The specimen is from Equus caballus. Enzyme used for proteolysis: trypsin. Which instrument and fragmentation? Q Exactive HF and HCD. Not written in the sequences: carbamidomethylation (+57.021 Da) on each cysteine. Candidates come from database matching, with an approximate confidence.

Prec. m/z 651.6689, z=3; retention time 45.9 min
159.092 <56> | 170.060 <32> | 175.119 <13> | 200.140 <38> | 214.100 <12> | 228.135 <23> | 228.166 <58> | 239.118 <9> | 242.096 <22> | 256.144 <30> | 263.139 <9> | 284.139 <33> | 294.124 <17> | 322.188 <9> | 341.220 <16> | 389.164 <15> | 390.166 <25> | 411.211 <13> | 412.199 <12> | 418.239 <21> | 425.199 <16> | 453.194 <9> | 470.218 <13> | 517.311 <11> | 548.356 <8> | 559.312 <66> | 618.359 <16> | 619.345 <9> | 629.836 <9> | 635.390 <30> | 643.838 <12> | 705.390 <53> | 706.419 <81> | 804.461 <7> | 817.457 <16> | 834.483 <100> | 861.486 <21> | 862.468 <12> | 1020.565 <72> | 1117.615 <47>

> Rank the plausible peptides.
NIIMFLGDGMGVSTVTAAR [very strong]

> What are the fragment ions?
175.119: y1
200.140: a2
228.135: b2
341.220: b3
418.239: y4
517.311: y5
618.359: y6
705.390: y7
804.461: y8
861.486: y9
Further peaks fit a co-eluting peptide: WPWQASLLFR [z=2] - b2 284.139, y2 322.188, b3 470.218, y4 548.356, y5 635.390, y7 834.483, y8 1020.565, y9 1117.615